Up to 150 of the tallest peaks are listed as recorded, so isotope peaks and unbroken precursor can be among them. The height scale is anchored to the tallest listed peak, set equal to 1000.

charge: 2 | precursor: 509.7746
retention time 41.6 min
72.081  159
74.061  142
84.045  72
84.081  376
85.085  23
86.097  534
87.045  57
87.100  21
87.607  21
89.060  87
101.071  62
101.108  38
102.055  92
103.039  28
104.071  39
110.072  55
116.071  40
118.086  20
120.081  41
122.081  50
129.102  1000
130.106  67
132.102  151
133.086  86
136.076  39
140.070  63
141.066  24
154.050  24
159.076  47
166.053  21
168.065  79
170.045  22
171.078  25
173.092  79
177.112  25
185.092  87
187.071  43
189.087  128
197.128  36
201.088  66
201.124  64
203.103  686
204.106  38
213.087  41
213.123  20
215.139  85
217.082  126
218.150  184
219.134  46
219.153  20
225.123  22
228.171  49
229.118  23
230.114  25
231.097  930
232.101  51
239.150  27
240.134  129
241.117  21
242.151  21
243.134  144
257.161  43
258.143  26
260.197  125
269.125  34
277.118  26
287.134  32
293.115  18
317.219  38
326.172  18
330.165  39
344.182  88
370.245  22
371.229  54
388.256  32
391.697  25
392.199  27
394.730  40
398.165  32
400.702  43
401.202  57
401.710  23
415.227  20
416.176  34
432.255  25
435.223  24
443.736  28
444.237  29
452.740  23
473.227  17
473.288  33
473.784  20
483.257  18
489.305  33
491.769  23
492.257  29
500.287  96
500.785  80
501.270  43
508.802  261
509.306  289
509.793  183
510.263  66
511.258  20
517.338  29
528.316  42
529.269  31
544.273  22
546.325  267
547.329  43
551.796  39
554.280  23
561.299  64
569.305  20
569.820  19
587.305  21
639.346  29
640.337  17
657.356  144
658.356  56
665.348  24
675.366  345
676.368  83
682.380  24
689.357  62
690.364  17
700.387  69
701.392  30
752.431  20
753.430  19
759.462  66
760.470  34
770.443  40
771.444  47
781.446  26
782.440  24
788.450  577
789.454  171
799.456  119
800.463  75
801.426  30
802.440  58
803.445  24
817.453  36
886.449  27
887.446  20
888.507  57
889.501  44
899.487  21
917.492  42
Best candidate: TEIEGTQKL (0.99)
Theoretical neutral mass: 1017.5342 Da; Precursor error: +0.4 ppm; Explained intensity: 51%; Cleavages seen: 8 of 8; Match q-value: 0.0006; Precursor neutral mass: 1017.535 Da
Peak annotations: 74.061 a1, 84.045 E-H2O immonium, 84.081 K-NH3 immonium, 85.085 K-NH3 immonium iso1, 86.097 L/I immonium, 87.100 L/I immonium iso1, 101.071 Q immonium, 101.108 K immonium, 102.055 E immonium, 132.102 y1, 141.066 int GT-H2O, 159.076 int GT, 187.071 int EG, 203.103 a2, 204.106 a2 iso1, 213.087 b2-H2O, 215.139 int EI-CO, 225.123 int EI-H2O, 230.114 int TQ, 231.097 b2, 232.101 b2 iso1, 243.134 int EI, 257.161 int QK, 260.197 y2, 269.125 int GTQ-H2O, 287.134 int GTQ, 326.172 b3-H2O, 344.182 b3, 370.245 y3-H2O, 371.229 y3-NH3, 388.256 y3, 394.730 y7^2+, 401.202 int IEGT, 415.227 int GTQK, 416.176 int EGTQ, 435.223 b8-H2O^2+, 473.227 b4, 489.305 y4, 528.316 y5-H2O, 546.325 y5, 547.329 y5 iso1, 657.356 y6-H2O, 658.356 y6-H2O iso1, 675.366 y6, 676.368 y6 iso1, 770.443 y7-H2O, 788.450 y7, 789.454 y7 iso1, 899.487 y8-H2O, 917.492 y8
Likely co-fragmented peptide: KEIESIVKA [z=2] - 218.150 y2, 258.143 b2, 317.219 y3, 517.338 y5, 587.305 b5, 700.387 b6, 759.462 y7, 799.456 b7, 888.507 y8

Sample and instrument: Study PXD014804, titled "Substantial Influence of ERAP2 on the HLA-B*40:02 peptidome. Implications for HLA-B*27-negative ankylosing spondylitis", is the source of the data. This one is from Homo sapiens. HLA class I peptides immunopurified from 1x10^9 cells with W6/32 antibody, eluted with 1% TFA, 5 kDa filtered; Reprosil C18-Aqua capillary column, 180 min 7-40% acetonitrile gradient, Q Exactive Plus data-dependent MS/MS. Conditions of this sample: strain: HMy2.C1R transfected with HLA-B*40:02; material: B lymphoblastoid cells; extract: HLA class I-bound peptides (W6/32 immunoaffinity, acid elution). Keep in mind that nobody digested this sample with a protease before measuring it. Fragmentation used: HCD.